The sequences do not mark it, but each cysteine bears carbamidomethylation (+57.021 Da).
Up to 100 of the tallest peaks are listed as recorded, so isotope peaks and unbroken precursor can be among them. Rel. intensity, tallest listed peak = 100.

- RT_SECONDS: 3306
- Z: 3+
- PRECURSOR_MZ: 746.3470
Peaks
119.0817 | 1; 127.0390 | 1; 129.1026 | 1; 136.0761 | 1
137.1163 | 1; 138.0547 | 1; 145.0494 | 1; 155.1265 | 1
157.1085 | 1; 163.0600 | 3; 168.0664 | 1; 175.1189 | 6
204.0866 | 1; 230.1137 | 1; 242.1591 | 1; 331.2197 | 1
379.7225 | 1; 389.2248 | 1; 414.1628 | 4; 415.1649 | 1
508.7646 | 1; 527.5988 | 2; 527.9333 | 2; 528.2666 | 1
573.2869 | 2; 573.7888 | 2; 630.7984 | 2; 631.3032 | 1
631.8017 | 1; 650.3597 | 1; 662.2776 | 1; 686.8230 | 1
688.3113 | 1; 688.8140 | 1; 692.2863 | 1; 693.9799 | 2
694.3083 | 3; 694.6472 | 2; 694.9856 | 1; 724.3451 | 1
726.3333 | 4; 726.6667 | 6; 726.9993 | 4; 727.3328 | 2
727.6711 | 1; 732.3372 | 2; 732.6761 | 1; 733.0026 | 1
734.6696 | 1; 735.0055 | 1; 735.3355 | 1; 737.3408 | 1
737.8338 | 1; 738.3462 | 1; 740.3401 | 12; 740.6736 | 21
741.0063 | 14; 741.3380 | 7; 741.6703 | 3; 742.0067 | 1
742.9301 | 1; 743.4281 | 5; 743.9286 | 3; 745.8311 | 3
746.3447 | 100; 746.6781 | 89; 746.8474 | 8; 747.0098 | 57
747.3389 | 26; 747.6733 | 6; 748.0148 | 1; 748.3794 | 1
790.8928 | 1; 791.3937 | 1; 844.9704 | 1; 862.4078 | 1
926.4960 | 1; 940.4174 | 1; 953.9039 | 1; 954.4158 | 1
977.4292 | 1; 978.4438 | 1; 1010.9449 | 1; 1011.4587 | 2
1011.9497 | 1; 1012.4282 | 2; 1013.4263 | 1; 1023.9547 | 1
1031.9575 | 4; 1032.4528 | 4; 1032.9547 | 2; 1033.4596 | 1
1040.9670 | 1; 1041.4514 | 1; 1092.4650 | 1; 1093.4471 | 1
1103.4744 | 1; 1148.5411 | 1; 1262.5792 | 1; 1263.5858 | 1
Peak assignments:
y1+	175.1189
y2+	331.2197
y6++	379.7225
y8++	508.7646
y9++	573.2869
y10++	630.7984
y11++	688.3113
b7+	862.4078
b8+	977.4292
b9+	1092.4650
b16++	953.9039
b17++	1031.9575
y1-H2O+	157.1085
precursor-H2O+++	740.3401
precursor-NH3+++	740.6736
precursor+++	746.3447
Imm-Y	136.0761
y9++ isotope	573.7888
y10++ isotope	631.3032
y10++ 2nd isotope	631.8017
y11++ isotope	688.8140
precursor-NH3+++ isotope	741.0063
precursor-NH3+++ 2nd isotope	741.3380
precursor-NH3+++ 3rd isotope	741.6703
precursor+++ isotope	746.6781
precursor+++ 2nd isotope	747.0098
precursor+++ 3rd isotope	747.3389
b17++ isotope	1032.4528
b17++ 2nd isotope	1032.9547
b17++ 3rd isotope	1033.4596
Hits:
  IAYQRN(+0.98)DDDEEEAARERR, leaning, 80%
  IAYQ(+0.98)RNDDDEEEAARERR, doubtful, 15%
The fragments leave the site open.
Protein: Caldesmon (CALD1, Q05682)
Protein positions: 25-42
Observed mass: 2236.019 Da

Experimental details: Species sampled: Homo sapiens. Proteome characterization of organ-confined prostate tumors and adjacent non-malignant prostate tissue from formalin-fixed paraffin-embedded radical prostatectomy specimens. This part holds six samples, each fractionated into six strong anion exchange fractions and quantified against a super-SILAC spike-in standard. The sample: material: prostate tissue, FFPE radical prostatectomy; extract: whole cell protein extract, FASP digest; method: super-SILAC spike-in, SAX fractionation, Q Exactive. Proteins were subjected to digestion with trypsin. Fragmentation: HCD.